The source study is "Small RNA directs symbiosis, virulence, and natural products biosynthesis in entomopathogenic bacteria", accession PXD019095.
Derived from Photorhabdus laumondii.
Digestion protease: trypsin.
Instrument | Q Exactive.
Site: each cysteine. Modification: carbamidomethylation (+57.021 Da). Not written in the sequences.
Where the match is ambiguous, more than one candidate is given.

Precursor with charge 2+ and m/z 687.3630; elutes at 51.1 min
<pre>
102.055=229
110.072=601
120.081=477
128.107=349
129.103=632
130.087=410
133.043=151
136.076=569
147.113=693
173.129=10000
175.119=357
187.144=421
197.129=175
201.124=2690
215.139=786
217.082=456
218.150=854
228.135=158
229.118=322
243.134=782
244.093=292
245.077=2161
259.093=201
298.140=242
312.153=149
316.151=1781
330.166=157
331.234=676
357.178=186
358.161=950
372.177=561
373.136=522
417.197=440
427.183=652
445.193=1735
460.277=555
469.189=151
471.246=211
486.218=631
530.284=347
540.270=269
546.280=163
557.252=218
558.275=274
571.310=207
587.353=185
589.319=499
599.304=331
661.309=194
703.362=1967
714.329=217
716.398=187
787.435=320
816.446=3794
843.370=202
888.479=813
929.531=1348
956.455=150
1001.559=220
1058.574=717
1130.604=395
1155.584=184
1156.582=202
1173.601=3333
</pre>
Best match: SIDEILNEELAK (0.99)
Formula: C59H100N14O23
Share of listed intensity explained: 86%
Cleavages seen: 10 of 11
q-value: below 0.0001
Protein: Antitoxin (GPY51_04060, A0A6L9JMV9)
Residues: 69-80
Species: Photorhabdus laumondii
Measured neutral mass: 1372.711 Da
Order not fixed by the main ion series: S1-I2
Peak annotations:
mz,ion
102.06,Imm-E
129.10,y1-H2O
130.09,y1-NH3
147.11,y1
173.13,a2
201.12,b2
215.14,int EI-CO
217.08,int DE-CO
218.15,y2
228.14,int LN
229.12,int ID
243.13,int EI
244.09,int NE
245.08,int DE
259.09,int EE
298.14,b3-H2O
316.15,b3
331.23,y3
357.18,int LNE
358.16,int IDE
372.18,int EEL
373.14,int NEE
417.20,a4
427.18,b4-H2O
445.19,b4
460.28,y4
471.25,int IDEI
486.22,int LNEE
530.28,a5
540.27,b5-H2O
558.28,b5
571.31,y5-H2O
589.32,y5
703.36,y6
816.45,y7
929.53,y8
1058.57,y9
1155.58,y10-H2O
1156.58,b10
1173.60,y10